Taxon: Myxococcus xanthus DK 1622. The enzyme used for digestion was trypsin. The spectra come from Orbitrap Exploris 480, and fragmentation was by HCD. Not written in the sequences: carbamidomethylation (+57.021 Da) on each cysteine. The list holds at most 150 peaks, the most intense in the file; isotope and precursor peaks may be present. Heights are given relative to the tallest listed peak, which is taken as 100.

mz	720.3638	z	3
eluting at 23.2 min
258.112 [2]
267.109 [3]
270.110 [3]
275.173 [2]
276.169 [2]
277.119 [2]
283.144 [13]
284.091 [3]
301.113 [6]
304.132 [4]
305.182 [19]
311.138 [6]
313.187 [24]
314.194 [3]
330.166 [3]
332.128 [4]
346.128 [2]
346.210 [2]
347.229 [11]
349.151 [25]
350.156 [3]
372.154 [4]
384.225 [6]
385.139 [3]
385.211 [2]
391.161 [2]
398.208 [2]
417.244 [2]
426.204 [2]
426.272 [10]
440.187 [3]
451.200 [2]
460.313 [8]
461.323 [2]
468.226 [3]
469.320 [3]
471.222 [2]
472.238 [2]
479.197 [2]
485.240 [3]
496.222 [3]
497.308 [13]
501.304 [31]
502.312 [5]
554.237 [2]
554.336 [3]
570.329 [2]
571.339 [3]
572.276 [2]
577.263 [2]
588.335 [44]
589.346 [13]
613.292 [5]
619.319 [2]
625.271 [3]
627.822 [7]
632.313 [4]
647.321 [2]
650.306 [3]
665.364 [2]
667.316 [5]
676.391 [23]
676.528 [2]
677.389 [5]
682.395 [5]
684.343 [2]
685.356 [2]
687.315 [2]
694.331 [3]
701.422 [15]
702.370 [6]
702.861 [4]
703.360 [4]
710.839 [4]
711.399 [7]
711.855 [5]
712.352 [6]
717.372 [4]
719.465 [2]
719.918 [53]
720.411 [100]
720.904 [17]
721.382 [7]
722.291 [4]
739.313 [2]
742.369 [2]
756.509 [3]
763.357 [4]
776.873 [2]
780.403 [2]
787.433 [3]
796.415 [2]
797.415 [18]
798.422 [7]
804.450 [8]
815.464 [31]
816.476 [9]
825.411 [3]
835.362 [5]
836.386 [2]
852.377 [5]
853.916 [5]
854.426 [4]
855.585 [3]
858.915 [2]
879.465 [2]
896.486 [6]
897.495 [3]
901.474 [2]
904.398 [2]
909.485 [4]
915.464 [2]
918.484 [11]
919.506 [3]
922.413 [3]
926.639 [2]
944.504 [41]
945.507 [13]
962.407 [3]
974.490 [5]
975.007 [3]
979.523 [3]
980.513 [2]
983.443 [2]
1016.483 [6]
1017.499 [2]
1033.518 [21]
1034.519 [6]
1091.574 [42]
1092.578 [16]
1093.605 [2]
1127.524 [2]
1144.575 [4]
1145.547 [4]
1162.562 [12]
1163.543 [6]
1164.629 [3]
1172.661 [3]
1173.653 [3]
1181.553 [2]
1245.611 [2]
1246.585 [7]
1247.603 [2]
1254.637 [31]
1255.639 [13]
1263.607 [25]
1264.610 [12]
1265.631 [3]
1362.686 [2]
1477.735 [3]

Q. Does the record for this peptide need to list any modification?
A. The answer is no.

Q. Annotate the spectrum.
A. 347.229: y3 +LSK, 460.313: y4 +L, 676.391: y6 +SE, 804.450: y7 +Q, 918.484: y8 +N, 1033.518: y9 +D, 1162.562: y10 +E, 1263.607: y11 +T, 632.313: y11++, 1362.686: y12 +V, 313.187: b3 +LAQ, 426.272: b4 +L, 497.308: b5 +A, 554.336: b6 +G, 682.395: b7 +Q, 797.415: b8 +D, 896.486: b9 +V, 571.339: y5-H2O, 787.433: y7-NH3, 901.474: y8-NH3, 1016.483: y9-NH3, 1145.547: y10-NH3, 1245.611: y11-H2O, 1246.585: y11-NH3, 858.915: y16-NH3++, 665.364: b7-NH3, 780.403: b8-NH3, 879.465: b9-NH3, 979.523: b10-H2O, 980.513: b10-NH3, 301.113: internal GQD, 330.166: internal VTE, 346.128: internal TED, 372.154: internal AGQD, 384.225: internal AQLA, 314.194: b3 13C, 677.389: y6 13C, 798.422: b8 13C, 897.495: b9 13C, 1034.519: y9 13C, 1264.610: y11 13C

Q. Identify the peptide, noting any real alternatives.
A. LAQLAGQDVTEDNQSELLSK
Assignment confidence: 0.99
Could also be: none close

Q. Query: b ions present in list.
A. b3, b4, b5, b6, b7, b8 and b9.

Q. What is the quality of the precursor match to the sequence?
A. The calculated m/z equals 720.3657; accordingly, the error equals -2.7 ppm.

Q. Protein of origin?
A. Cysteine desulfurase IscS (iscS, Q1D2G6), residues 133 to 152.